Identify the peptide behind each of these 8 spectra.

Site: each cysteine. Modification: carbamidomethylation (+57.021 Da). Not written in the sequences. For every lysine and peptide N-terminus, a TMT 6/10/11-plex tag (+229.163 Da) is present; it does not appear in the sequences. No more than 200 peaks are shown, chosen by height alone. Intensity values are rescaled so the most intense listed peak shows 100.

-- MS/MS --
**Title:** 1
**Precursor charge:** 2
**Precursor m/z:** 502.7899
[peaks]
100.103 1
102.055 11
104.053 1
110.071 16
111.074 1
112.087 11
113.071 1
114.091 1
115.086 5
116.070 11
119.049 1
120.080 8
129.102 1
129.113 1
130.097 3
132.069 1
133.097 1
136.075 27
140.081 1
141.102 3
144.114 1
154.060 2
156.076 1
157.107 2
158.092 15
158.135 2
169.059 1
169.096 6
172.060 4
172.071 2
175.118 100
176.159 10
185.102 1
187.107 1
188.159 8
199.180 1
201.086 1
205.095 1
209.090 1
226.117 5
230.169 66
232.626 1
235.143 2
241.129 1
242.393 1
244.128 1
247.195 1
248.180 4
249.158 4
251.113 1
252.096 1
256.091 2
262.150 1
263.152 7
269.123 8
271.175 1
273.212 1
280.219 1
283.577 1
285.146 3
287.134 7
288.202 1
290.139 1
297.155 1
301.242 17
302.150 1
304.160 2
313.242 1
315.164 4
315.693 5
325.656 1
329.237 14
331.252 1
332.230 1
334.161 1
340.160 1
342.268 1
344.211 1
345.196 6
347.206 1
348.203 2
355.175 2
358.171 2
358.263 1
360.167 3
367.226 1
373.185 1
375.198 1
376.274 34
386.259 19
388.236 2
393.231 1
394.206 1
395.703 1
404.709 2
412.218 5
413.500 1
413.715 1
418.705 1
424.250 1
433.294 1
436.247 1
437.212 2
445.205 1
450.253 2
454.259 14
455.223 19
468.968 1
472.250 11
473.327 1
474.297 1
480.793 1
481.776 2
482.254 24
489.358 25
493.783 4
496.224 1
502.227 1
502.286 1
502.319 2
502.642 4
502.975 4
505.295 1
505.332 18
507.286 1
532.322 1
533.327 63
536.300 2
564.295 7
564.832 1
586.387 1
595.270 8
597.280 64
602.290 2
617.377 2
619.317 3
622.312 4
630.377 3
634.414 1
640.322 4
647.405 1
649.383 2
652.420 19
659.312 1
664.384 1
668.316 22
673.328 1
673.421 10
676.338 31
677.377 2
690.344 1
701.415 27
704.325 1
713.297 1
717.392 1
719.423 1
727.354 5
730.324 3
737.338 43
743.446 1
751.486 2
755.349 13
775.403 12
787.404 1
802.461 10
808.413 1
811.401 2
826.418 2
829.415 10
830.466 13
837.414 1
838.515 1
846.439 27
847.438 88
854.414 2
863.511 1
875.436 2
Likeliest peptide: VGFPAER
Confidence: 0.99
Monoisotopic mass: 1003.5654 Da
Cleavages seen: 6 of 6
From protein: Orn/DAP/Arg decarboxylase 2 N-terminal domain-containing protein (NEMVEDRAFT_v1g237274, A7SHW6)
Location: 98-104
Neutral mass: 1003.565 Da
Labelled peaks: y1 = 175.118; intact tag = 230.169; b3 = 533.327; y6 = 676.338; b5 = 701.415; y4-NH3 = 455.223; b2 = 386.259; a3 = 505.332; a1 = 301.242; y1-NH3 = 158.092; b1 = 329.237; E immonium = 102.055; y4 = 472.250; R-NH3 immonium = 112.087; a5 = 673.421; F immonium = 120.080; y2-NH3 = 287.134; prec-H2O++ = 493.783; y5 = 619.317; b4 = 630.377; y2 = 304.160; y1-H2O = 157.107; y5-NH3 = 602.290; y3-NH3 = 358.171; R immonium = 129.113; a2 = 358.263; y6-NH3 = 659.312; int. GFPA = 373.185; int. GFP = 302.150; int. FPAE = 445.205; y3 = 375.198

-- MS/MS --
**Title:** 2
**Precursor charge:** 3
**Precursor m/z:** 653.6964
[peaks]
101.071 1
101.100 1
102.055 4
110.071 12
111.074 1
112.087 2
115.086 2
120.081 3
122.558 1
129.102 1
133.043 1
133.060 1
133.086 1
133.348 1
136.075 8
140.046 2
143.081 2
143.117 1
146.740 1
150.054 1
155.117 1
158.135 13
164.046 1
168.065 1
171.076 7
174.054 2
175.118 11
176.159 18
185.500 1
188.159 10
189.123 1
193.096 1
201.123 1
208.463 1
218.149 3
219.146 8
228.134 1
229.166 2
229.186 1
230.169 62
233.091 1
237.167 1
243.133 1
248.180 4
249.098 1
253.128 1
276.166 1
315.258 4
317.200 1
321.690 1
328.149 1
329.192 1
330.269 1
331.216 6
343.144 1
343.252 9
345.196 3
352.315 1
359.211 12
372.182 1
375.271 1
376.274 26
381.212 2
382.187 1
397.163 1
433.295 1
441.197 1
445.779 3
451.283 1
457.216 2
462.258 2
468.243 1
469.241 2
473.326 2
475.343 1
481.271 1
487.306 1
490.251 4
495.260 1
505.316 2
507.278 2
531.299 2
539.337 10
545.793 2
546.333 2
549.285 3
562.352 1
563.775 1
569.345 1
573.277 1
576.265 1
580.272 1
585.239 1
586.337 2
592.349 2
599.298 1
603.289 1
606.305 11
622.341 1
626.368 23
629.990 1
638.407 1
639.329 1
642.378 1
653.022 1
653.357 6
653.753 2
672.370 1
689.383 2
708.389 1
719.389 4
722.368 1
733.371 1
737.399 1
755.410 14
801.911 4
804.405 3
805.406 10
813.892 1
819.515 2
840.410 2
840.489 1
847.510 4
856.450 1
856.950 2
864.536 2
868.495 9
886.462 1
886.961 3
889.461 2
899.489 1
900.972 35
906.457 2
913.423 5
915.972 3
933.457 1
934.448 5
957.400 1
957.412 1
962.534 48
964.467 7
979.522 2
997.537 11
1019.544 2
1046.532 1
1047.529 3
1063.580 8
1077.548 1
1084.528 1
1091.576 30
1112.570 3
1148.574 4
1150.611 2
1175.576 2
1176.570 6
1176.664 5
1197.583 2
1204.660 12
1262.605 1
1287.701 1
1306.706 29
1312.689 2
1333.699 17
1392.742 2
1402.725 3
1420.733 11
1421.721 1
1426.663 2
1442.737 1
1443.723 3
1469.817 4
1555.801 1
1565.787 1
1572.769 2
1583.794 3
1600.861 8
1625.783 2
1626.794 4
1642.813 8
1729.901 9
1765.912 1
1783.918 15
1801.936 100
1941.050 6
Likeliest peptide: EMKDELESYK
Confidence: 0.99
Monoisotopic mass: 1958.0639 Da
Cleavages seen: 9 of 9
From protein: Nuclear pore complex protein Nup88 (NEMVEDRAFT_v1g110975, A7SAH3)
Location: 649-658
Neutral mass: 1958.067 Da
Labelled peaks: intact tag = 230.169; b4 = 962.534; b5 = 1091.576; y1 = 376.274; y3 = 626.368; b7 = 1333.699; y4 = 755.410; b1 = 359.211; b6 = 1204.660; y6 = 997.537; b8 = 1420.733; y2 = 539.337; y5 = 868.495; y9 = 1600.861; a5 = 1063.580; Y immonium = 136.075; a1 = 331.216; a6 = 1176.664; y8 = 1469.817; E immonium = 102.055; b3 = 847.510; b2 = 490.251; y7 = 1112.570; b8-H2O = 1402.725; b9 = 1583.794; a3 = 819.515; y6-H2O = 979.522; a8 = 1392.742; a2 = 462.258; b9-H2O = 1565.787; y4-H2O = 737.399; a9 = 1555.801; int. MKDE = 733.371

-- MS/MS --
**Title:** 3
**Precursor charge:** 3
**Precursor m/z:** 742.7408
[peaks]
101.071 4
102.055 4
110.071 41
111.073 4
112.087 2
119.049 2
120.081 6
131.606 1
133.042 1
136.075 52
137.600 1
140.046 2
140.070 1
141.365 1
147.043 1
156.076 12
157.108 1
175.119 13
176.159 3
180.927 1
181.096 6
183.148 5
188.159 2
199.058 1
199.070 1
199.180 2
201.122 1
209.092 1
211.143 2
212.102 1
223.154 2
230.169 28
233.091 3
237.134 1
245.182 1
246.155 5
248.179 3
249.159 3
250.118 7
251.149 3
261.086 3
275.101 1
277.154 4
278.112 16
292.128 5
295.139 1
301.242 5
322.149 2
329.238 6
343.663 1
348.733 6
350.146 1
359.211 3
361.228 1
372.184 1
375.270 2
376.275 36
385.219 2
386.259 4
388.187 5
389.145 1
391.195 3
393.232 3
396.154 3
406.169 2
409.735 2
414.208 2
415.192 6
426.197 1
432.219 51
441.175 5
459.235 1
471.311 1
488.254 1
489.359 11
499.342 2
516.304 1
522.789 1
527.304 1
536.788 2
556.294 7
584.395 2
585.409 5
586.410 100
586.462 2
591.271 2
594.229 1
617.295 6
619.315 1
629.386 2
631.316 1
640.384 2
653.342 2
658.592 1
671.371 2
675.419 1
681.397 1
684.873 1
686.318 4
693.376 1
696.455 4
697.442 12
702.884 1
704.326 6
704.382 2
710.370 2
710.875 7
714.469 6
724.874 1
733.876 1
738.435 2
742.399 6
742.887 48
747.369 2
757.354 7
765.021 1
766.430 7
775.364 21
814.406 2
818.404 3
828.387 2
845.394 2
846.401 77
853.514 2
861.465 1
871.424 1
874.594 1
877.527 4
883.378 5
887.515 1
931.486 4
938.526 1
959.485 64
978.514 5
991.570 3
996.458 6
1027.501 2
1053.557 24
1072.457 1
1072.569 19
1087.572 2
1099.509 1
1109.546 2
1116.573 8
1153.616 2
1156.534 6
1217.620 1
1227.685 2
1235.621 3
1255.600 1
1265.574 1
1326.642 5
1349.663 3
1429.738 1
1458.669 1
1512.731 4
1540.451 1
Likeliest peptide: EEESAALIYNYQPIK
Confidence: 0.99
Monoisotopic mass: 2225.1985 Da
Cleavages seen: 14 of 14
From protein: folate gamma-glutamyl hydrolase (NEMVEDRAFT_v1g182128, A7RUK5)
Location: 296-310
Neutral mass: 2225.201 Da
Labelled peaks: y3 = 586.410; b6 = 846.401; b7 = 959.485; Y immonium = 136.075; y1 = 376.275; intact tag = 230.169; b5 = 775.364; b8 = 1072.569; int. YN = 278.112; y4-NH3 = 697.442; y2 = 489.359; int. YN-CO = 250.118; b5-H2O = 757.354; y4 = 714.469; b3 = 617.295; b4 = 704.326; int. YNY = 441.175; int. YQ = 292.128; int. PI-CO = 183.148; y5 = 877.527; a7 = 931.486; y4-H2O = 696.455; Q immonium = 101.071; b4-H2O = 686.318; int. IY = 277.154; b11 = 1512.731; E immonium = 102.055; int. IY-CO = 249.159; y6 = 991.570; b9 = 1235.621; b10 = 1349.663; int. IYN = 391.195; a6 = 818.404; b1 = 359.211; int. NYQ = 406.169; a5 = 747.369; int. PI = 211.143; b6-H2O = 828.387; y13-NH3++ = 861.465; b2 = 488.254; b9-H2O = 1217.620; y2++ = 245.182

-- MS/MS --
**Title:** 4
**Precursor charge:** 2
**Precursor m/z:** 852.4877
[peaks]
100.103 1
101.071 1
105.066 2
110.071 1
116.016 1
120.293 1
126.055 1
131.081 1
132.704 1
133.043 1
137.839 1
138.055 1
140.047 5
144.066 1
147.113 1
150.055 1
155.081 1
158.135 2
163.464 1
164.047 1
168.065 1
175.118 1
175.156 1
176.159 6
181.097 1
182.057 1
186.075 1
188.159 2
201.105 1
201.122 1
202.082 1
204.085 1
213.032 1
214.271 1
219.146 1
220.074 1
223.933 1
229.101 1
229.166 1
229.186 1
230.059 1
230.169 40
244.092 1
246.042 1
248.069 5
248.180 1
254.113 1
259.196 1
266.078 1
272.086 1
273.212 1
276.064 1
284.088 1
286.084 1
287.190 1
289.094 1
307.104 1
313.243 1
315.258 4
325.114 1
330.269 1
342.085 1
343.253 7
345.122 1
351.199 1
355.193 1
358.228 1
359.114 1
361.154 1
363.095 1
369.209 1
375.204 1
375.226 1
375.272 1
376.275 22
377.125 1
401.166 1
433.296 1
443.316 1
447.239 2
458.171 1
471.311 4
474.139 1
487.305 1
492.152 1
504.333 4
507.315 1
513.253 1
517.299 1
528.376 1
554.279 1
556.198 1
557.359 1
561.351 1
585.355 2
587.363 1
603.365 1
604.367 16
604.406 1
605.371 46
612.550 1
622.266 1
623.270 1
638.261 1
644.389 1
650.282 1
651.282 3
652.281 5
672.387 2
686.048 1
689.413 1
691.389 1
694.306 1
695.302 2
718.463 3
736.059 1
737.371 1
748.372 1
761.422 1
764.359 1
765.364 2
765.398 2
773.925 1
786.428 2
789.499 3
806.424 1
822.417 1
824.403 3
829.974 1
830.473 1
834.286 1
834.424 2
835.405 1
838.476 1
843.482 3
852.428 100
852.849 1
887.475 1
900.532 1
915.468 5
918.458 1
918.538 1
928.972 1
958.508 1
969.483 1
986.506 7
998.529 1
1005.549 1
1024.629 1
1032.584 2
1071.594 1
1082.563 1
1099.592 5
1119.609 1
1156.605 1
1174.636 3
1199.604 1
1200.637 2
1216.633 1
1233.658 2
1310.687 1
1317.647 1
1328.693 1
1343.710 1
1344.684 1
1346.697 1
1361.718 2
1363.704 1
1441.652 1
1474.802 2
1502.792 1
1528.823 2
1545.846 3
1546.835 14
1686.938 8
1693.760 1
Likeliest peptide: LQNSNEAITQK
Confidence: 0.99
Monoisotopic mass: 1702.9619 Da
Cleavages seen: 10 of 10
From protein: Transaldolase (NEMVEDRAFT_v1g177058, A7RF51)
Location: 253-263
Neutral mass: 1702.961 Da
Labelled peaks: intact tag = 230.169; y1 = 376.275; b7 = 986.506; b1 = 343.253; b6 = 915.468; b8 = 1099.592; b2 = 471.311; a1 = 315.258; y2 = 504.333; y4 = 718.463; y5 = 789.499; prec-H2O++ = 843.482; b9 = 1200.637; b3 = 585.355; y9 = 1233.658; y10 = 1361.718; b5 = 786.428; b4 = 672.387; y7 = 1032.584; y8 = 1119.609; b10 = 1328.693; y6 = 918.538; y3-H2O = 587.363; a2 = 443.316; a7 = 958.508; y10-NH3 = 1344.684; a3 = 557.359; a6 = 887.475; b10-H2O = 1310.687; a4 = 644.389; y9-NH3 = 1216.633; b7-NH3 = 969.483; a8 = 1071.594; y2-NH3 = 487.305; y10-H2O = 1343.710; Q immonium = 101.071; y6-H2O = 900.532; int. NE = 244.092; b8-NH3 = 1082.563; int. NS = 202.082

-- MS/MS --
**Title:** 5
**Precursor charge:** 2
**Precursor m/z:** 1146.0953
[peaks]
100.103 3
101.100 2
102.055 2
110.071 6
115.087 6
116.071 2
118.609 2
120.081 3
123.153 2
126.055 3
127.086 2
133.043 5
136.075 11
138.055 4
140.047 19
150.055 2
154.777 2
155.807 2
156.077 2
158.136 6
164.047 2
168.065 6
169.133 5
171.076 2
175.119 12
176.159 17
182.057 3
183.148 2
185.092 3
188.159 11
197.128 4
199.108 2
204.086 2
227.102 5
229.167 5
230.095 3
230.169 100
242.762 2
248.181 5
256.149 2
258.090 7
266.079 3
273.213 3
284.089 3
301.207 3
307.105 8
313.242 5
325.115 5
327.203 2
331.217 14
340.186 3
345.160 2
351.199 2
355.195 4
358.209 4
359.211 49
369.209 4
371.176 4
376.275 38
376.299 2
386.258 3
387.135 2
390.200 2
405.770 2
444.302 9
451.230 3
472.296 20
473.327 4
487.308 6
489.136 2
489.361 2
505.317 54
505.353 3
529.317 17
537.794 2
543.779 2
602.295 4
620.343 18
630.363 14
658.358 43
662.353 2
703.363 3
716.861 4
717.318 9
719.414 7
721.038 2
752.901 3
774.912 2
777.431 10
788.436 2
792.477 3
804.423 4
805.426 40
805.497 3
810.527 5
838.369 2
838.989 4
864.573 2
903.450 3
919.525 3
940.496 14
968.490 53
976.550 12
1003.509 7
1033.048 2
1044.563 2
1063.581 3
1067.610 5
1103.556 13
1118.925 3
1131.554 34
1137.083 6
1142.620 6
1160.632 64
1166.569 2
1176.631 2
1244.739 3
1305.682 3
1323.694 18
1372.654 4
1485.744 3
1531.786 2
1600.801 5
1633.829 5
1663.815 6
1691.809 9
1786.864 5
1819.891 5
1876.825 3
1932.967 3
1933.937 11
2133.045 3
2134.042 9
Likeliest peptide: EIGEFYYPSGISVDEK
Confidence: 0.99
Monoisotopic mass: 2290.1775 Da
Cleavages seen: 15 of 15
From protein: Uncharacterized protein (NEMVEDRAFT_v1g160652, A7RMQ9)
Location: 468-483
Neutral mass: 2290.176 Da
Labelled peaks: intact tag = 230.169; y9 = 1160.632; y2 = 505.317; b6 = 968.490; b1 = 359.211; b4 = 658.358; b5 = 805.426; y1 = 376.275; b7 = 1131.554; b2 = 472.296; y10 = 1323.694; y3 = 620.343; b3 = 529.317; a4 = 630.363; a6 = 940.496; a1 = 331.217; a7 = 1103.556; y7 = 976.550; Y immonium = 136.075; a5 = 777.431; a2 = 444.302; y4 = 719.414; prec-H2O++ = 1137.083; y9-H2O = 1142.620; y2-H2O = 487.308; y14 = 1819.891; b14 = 1786.864; y12 = 1633.829; int. PSGI = 355.195; b10 = 1372.654; y8 = 1063.581; F immonium = 120.081; y15 = 1932.967; y6 = 919.525; b11 = 1485.744; y10-H2O = 1305.682; int. PS = 185.092; y5-H2O = 788.436; y10++ = 662.353; E immonium = 102.055

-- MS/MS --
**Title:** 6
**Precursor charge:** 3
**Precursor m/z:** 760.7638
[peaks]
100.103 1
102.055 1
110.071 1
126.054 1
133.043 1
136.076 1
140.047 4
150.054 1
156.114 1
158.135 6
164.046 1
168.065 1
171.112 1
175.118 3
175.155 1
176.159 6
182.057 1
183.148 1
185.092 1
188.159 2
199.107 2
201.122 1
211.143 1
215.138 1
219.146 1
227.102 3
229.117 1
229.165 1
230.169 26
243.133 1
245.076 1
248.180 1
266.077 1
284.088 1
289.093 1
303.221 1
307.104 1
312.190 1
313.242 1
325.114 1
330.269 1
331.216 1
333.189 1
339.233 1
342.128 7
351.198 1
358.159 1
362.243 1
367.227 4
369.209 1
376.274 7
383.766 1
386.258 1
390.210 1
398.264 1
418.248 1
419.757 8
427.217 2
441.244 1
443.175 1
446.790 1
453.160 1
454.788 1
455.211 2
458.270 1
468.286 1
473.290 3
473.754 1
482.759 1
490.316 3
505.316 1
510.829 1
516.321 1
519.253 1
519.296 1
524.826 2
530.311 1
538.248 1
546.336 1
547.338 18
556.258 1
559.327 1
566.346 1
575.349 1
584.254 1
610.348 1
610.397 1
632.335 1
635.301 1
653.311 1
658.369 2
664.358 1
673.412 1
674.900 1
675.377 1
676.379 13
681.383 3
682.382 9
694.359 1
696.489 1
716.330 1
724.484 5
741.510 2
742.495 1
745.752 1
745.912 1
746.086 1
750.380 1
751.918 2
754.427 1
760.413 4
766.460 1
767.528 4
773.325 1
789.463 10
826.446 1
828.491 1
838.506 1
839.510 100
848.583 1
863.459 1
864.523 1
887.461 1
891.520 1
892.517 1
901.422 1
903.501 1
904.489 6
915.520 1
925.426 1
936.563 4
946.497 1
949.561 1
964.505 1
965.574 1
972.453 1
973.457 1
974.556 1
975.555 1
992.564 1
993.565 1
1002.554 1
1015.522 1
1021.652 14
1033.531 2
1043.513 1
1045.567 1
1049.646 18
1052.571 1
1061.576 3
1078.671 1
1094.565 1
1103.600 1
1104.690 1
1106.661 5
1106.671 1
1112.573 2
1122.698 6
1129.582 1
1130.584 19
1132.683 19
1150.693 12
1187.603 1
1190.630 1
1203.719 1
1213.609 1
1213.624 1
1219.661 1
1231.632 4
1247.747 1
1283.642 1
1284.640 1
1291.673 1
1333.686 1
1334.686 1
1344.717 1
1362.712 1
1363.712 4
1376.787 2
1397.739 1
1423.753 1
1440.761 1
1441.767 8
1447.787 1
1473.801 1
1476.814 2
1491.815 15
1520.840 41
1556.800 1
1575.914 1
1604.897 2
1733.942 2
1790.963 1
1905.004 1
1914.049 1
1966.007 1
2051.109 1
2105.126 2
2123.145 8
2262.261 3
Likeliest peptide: HKDPLTPEDIEGNK
Confidence: 0.99
Monoisotopic mass: 2279.2730 Da
Cleavages seen: 13 of 13
Neutral mass: 2279.270 Da
Labelled peaks: b3 = 839.510; intact tag = 230.169; b6-H2O = 1132.683; y8 = 1130.584; b5 = 1049.646; y3 = 547.338; b9 = 1491.815; a5 = 1021.652; y4 = 676.379; b6 = 1150.693; y5 = 789.463; y11 = 1441.767; y1 = 376.274; int. PED = 342.128; y6 = 904.489; a6 = 1122.698; b2 = 724.484; b4 = 936.563; b1 = 367.227; y9 = 1231.632; y2 = 490.316; y2-NH3 = 473.290; int. PE = 227.102; int. TP = 199.107; b8 = 1376.787; y7 = 1033.531; int. DPLT = 427.217; y4-H2O = 658.369; y8-H2O = 1112.573; b11 = 1733.942; b10 = 1604.897; int. PEDI = 455.211; y13 = 1914.049; a2 = 696.489; int. TPED = 443.175; b9-H2O = 1473.801; a1 = 339.233; int. PEDIE = 584.254; y11-H2O = 1423.753; int. PLT = 312.190; H immonium = 110.071; int. DI-CO = 201.122; int. PL = 211.143; int. PLTPED = 653.311; y7-H2O = 1015.522; int. PL-CO = 183.148; y3-NH3 = 530.311; y6-NH3 = 887.461; E immonium = 102.055; int. LT = 215.138; b13 = 1905.004; b7 = 1247.747; y12 = 1556.800; y9-H2O = 1213.624; int. DI = 229.117; b12 = 1790.963; b5-H2O++ = 516.321; y10 = 1344.717; int. ED = 245.076; int. EDI = 358.159; int. TP-CO = 171.112; int. IE = 243.133

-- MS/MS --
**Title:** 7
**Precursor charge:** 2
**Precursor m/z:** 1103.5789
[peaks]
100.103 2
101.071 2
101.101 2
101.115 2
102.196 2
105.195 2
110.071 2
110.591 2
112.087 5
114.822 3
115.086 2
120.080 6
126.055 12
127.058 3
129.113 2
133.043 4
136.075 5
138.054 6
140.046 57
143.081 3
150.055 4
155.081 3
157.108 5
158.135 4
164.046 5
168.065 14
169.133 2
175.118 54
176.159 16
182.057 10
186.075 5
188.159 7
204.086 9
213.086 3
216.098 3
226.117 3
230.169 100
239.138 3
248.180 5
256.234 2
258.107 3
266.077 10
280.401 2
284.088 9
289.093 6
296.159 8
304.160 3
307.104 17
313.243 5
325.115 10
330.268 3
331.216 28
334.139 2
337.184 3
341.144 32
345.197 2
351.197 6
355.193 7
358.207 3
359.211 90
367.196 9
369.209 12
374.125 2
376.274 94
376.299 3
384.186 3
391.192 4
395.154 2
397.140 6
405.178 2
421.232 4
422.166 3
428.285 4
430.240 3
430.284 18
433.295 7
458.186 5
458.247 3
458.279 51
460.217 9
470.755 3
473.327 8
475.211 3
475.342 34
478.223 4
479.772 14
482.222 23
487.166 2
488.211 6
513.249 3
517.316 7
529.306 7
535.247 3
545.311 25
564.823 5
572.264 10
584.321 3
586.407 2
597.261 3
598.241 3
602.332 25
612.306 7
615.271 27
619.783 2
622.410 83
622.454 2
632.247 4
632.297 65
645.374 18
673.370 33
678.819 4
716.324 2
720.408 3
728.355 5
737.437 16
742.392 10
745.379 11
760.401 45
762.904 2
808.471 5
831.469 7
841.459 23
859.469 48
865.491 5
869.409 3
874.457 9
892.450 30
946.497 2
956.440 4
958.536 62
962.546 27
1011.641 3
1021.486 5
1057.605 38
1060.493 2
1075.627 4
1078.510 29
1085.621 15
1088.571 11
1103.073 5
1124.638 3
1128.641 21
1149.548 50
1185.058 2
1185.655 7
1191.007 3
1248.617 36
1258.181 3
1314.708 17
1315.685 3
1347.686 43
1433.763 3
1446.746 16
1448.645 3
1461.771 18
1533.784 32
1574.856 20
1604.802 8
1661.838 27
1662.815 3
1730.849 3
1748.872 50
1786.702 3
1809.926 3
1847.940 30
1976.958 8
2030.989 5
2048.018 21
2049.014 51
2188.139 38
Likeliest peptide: EVSGASVVVAGEFLPGSSER
Confidence: 0.99
Monoisotopic mass: 2205.1480 Da
Cleavages seen: 19 of 19
From protein: K Homology domain-containing protein (NEMVEDRAFT_v1g236828, A7S1C6)
Location: 135-154
Neutral mass: 2205.143 Da
Labelled peaks: intact tag = 230.169; b1 = 359.211; y6 = 632.297; b8 = 958.536; y1 = 175.118; b2 = 458.279; y18 = 1748.872; y11 = 1149.548; b7 = 859.469; b6 = 760.401; y13 = 1347.686; b9 = 1057.605; y12 = 1248.617; b5 = 673.370; y15 = 1533.784; y19 = 1847.940; y8 = 892.450; y10 = 1078.510; a1 = 331.216; y6-NH3 = 615.271; y17 = 1661.838; b3 = 545.311; b4 = 602.332; b7-H2O = 841.459; b10 = 1128.641; b14 = 1574.856; a2 = 430.284; a5 = 645.374; b13 = 1461.771; b12 = 1314.708; y14 = 1446.746; y7 = 745.379; b6-H2O = 742.392; y4-H2O = 460.217; a7 = 831.469; b11 = 1185.655; int. LPGS = 355.193; a3 = 517.316; F immonium = 120.080; R-NH3 immonium = 112.087; y1-H2O = 157.108; int. PGSSE = 458.186; y9 = 1021.486; y7-NH3 = 728.355; y3 = 391.192; y4 = 478.223; y18-H2O = 1730.849; y2 = 304.160; y5 = 535.247; b4-H2O = 584.321; int. SGA = 216.098; int. AGE = 258.107; int. PG = 155.081; int. GEF = 334.139; int. AGEF = 405.178; y10-H2O = 1060.493; R immonium = 129.113

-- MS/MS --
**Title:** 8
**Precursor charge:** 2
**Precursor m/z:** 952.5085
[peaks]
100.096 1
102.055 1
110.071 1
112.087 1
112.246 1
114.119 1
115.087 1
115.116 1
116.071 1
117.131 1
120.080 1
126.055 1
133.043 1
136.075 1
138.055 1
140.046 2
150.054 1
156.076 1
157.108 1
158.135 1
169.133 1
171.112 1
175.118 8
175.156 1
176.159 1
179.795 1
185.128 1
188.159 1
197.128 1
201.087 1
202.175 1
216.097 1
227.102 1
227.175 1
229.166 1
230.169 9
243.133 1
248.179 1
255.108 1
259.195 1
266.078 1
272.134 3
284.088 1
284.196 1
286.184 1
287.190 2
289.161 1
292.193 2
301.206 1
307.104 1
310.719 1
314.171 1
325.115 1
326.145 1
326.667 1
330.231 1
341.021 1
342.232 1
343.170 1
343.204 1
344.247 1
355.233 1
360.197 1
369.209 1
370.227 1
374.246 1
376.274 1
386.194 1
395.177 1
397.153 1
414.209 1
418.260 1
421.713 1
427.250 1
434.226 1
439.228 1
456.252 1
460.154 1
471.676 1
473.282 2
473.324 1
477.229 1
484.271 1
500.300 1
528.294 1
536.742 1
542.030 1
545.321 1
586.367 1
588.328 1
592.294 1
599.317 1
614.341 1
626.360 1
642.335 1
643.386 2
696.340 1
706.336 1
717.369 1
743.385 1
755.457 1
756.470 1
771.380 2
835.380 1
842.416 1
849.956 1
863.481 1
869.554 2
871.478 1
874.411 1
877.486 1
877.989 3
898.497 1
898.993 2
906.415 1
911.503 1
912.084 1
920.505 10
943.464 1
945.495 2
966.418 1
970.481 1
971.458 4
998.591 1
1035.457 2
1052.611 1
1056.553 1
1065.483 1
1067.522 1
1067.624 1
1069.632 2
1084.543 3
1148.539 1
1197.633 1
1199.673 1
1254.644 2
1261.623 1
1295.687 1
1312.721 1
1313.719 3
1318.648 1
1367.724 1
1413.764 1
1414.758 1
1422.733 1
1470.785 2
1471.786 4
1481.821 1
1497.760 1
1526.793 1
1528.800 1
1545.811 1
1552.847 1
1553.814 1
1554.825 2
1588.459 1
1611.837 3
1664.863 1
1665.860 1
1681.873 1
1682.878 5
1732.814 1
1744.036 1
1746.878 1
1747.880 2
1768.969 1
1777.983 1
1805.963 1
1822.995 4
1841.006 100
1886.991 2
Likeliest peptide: GM(ox)GTNEAELIGILANR
Confidence: 0.90
Monoisotopic mass: 1903.0036 Da
Cleavages seen: 15 of 15
From protein: Annexin (NEMVEDRAFT_v1g195888, A7T6G0)
Location: 3-18
Neutral mass: 1903.002 Da
Labelled peaks: prec-CH4SO++ = 920.505; intact tag = 230.169; y1 = 175.118; b8-CH4SO = 971.458; b9-CH4SO = 1084.543; y2-NH3 = 272.134; b1 = 287.190; y6 = 643.386; y10 = 1069.632; y8 = 869.554; b6-CH4SO = 771.380; y4 = 473.282; b8 = 1035.457; y14 = 1470.785; b11-CH4SO = 1254.644; b10-CH4SO = 1197.633; b9 = 1148.539; y12 = 1312.721; y3 = 360.197; b4-CH4SO = 528.294; b2-CH4SO = 370.227; y3-NH3 = 343.170; a1 = 259.195; y7 = 756.470; b5-CH4SO = 642.335; R-NH3 immonium = 112.087; b7-CH4SO = 842.416; b12-CH4SO = 1367.724; y9 = 998.591; y1-H2O = 157.108; y2 = 289.161; b3-CH4SO = 427.250; E immonium = 102.055; y5 = 586.367; b7 = 906.415; b13-H2O = 1526.793; b2 = 434.226; b11 = 1318.648; b10 = 1261.623; y12-NH3 = 1295.687; y6-NH3 = 626.360; y15-CH4SO = 1553.814; b6 = 835.380; b4 = 592.294; b5 = 706.336; y13 = 1413.764; y10-NH3 = 1052.611; y4-NH3 = 456.252

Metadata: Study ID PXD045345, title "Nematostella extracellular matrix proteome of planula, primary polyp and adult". organism=Nematostella vectensis. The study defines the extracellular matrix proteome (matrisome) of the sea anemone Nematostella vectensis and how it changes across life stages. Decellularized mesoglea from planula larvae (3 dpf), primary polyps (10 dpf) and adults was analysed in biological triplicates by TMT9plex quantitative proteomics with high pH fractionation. Digestion was done with trypsin. The instrument was Q Exactive.